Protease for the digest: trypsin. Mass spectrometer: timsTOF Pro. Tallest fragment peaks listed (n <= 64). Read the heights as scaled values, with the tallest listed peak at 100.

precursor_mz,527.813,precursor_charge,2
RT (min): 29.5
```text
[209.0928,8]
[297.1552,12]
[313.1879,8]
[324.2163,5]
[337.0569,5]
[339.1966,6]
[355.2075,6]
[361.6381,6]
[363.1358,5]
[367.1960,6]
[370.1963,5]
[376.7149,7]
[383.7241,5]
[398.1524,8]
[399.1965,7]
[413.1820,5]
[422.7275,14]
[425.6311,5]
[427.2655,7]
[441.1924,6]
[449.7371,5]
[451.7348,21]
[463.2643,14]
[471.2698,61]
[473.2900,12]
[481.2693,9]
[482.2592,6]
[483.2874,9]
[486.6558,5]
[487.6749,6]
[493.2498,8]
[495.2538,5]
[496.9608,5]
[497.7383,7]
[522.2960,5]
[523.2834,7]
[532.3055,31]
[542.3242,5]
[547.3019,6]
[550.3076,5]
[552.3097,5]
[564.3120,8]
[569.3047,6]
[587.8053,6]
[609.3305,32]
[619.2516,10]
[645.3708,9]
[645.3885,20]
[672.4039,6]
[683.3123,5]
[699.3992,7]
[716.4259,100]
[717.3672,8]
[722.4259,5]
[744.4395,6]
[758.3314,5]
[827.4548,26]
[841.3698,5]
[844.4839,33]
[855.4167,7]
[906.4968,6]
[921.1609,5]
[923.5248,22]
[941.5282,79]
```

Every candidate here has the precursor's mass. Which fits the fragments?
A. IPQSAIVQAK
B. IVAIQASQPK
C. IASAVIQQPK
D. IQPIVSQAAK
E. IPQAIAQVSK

Answer E: IPQAIAQVSK. Ion matches (b and y): 5 for A, 2 for B, 2 for C, 4 for D and 7 for E.

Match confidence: very strong
Peaks accounted for:
297.1552 int. PQA
339.1966 b3
471.2698 y9 2+
532.3055 y5
609.3305 int. PQAIAQ
645.3885 y6
699.3992 y7-NH3
716.4259 y7
827.4548 y8-NH3
844.4839 y8
923.5248 y9-H2O
941.5282 y9